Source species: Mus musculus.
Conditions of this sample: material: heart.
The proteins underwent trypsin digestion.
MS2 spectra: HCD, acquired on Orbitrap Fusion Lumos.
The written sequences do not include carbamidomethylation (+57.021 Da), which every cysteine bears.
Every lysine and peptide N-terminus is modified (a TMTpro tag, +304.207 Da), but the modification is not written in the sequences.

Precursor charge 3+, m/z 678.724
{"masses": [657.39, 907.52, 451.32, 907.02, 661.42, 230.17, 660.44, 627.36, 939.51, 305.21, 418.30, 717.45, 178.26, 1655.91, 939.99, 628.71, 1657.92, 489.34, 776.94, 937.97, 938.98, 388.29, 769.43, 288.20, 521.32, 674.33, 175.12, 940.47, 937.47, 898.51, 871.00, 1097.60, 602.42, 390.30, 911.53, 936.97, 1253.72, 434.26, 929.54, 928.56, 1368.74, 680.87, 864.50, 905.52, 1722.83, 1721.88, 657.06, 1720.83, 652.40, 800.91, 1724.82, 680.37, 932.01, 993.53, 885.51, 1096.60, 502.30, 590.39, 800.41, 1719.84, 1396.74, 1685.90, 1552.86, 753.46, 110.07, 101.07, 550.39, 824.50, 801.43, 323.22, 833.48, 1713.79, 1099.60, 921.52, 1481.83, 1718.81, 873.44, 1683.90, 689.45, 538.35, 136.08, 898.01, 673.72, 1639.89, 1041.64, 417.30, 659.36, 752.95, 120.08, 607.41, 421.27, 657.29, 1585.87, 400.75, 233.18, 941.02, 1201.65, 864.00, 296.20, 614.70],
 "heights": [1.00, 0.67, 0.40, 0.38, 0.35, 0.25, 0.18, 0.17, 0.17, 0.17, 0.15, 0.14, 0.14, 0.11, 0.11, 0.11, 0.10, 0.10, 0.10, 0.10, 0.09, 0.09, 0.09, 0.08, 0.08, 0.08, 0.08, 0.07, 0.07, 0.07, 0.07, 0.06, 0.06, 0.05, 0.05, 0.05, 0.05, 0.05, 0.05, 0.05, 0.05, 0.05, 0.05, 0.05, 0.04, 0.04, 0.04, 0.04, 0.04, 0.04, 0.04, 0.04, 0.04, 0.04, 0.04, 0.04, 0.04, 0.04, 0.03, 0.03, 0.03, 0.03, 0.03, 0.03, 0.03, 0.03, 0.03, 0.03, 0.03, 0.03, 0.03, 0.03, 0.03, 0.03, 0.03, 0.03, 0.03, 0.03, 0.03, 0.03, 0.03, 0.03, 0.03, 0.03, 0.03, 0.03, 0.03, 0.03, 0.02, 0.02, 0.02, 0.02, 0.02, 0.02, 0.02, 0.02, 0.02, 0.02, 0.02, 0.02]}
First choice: LALDM[Oxidation]EISAYRK [confident, 99%]
PTMs: oxidation on M5 | Calculated monoisotopic mass: 2033.1476 Da | Explained intensity: 35% | Order not fixed by the main ion series: M5-E6, A9-R11
Identified fragments:
y1 451.32
y4++ 421.27
y5 928.56
y6 1041.64
y6++ 521.32
y8++ 659.36
b1 418.30
b2 489.34
b3 602.42
b4 717.45
b6 993.53
y2-NH3 590.39
y3-NH3 753.46
y4-NH3 824.50
y5-NH3 911.53
y8-CH4SO 1253.72
y8-CH4SO++ 627.36
y9-CH4SO 1368.74
y10-CH4SO 1481.83
y11-CH4SO 1552.86
a1 390.30
a4 689.45
precursor-CH4SO+++ 657.39
immonium Y 136.08
cleaved tag 305.21